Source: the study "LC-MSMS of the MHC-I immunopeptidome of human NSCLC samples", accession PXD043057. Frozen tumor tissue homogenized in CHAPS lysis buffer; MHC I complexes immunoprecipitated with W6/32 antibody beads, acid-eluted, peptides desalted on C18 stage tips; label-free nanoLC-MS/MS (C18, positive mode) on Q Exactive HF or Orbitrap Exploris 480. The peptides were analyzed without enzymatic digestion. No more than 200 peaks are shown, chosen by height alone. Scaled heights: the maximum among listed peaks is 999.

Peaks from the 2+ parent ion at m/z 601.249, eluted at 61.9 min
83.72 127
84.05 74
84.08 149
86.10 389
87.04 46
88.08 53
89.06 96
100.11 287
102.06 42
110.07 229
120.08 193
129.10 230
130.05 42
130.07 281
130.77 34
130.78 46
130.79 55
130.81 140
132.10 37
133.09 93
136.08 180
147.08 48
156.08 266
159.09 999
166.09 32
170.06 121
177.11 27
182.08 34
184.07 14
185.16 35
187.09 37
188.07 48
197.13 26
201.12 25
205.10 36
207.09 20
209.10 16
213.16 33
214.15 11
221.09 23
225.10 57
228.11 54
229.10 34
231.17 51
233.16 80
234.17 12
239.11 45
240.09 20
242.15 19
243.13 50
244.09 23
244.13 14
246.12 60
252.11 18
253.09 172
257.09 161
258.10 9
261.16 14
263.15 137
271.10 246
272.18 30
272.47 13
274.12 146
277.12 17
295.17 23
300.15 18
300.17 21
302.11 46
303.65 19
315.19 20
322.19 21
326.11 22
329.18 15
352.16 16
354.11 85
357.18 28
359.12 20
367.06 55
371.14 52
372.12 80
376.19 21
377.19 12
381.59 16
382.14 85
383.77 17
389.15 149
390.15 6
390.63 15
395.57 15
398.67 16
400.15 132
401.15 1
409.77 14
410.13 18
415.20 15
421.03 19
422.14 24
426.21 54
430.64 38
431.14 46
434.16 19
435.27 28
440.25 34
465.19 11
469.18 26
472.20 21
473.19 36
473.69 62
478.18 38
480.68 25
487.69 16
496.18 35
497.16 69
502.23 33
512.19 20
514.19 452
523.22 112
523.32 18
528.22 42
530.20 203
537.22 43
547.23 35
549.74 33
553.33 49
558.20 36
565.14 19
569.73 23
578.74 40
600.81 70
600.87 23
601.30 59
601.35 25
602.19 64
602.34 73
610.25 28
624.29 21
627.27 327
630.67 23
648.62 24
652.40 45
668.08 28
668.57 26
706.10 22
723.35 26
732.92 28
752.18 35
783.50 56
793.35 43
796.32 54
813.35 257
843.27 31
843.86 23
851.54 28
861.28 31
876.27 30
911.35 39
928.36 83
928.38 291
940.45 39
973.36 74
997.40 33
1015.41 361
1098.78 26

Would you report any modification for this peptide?
None.

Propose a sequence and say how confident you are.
{"WSDWINEDH": "99%"}

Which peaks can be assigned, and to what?
159.09 is W immonium, 514.19 is y4, 86.10 is L/I immonium, 1015.41 is y8, 627.27 is y5, 928.38 is y7, 156.08 is y1, 813.35 is y6, 271.10 is y2, 110.07 is H immonium, 253.09 is y2-H2O, 389.15 is b3, 274.12 is b2, 400.15 is y3, 382.14 is y3-H2O, 84.05 is E-H2O immonium, 497.16 is y4-NH3, 246.12 is a2, 796.32 is y6-NH3, 371.14 is b3-H2O, 302.11 is DW internal, 102.06 is E immonium, 911.35 is y7-NH3, 496.18 is y4-H2O, 997.40 is y8-H2O, 502.23 is SDWI internal, 272.18 is WI-CO internal, 610.25 is y5-NH3, 357.18 is INE internal, 244.09 is NE internal, 472.20 is INED internal, 300.17 is WI internal, 359.12 is NED internal, 398.67 is y6-NH3++, 415.20 is DWI internal, 390.15 is b3 13C, 401.15 is y3 13C

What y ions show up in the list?
y1, y2, y3, y4, y5, y6, y7 and y8.

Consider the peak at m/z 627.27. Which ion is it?
The ion y5 accounts for m/z 627.27: the last 5 residues (INEDH), charge 1+.